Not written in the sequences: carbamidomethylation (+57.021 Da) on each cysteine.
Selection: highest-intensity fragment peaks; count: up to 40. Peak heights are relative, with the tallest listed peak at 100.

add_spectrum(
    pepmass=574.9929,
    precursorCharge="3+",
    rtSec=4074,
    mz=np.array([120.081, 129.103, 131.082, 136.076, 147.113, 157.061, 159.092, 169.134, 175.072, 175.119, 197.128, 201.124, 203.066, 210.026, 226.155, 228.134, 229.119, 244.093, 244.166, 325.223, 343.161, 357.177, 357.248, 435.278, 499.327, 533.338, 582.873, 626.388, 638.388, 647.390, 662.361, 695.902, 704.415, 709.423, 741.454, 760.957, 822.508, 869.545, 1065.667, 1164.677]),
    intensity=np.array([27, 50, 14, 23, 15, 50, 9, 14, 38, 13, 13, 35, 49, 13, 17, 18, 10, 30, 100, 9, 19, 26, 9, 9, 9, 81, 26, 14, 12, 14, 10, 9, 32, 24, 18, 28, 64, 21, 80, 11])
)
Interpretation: SDLNEVPVKELAALPK (99%)
PTMs: none; Error: +0.3 ppm; Intensity explained: 74%; Cleavages seen: 11 of 15; From protein: Leucine-rich repeat-containing protein 59 (LRRC59, Q96AG4); Location: 25-40; Precursor neutral mass: 1721.957 Da
Peak assignments:
y(2) 244.166
y(10) 2+ 533.338
y(10) 1065.667
y(1)-H2O 129.103
b(2) 203.066
a(2) 175.072
internal DL-CO 201.124
y(13) 2+ 704.415
internal NE 244.093
y(14) 2+ 760.957
internal LNE 357.177
y(11) 2+ 582.873
y(8) 869.545
internal DLN 343.161
y(7) 741.454
internal LN 228.134
y(2)-H2O 226.155
y(1) 147.113
y(12) 2+ 647.390
internal VP-CO 169.134
internal VP 197.128
y(12)-H2O 2+ 638.388
internal DL 229.119
y(3) 357.248
internal PVK 325.223
y(5) 499.327
y(13)-NH3 2+ 695.902
y(8) 2+ 435.278

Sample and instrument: In terms of species, the sample is from Homo sapiens. Recorded for this sample: material: lung tissue; clinical group: lung adenocarcinoma tumor; method: nanoLC-MS/MS, Q Exactive Plus, data-dependent, label-free. Precursors were fragmented using HCD.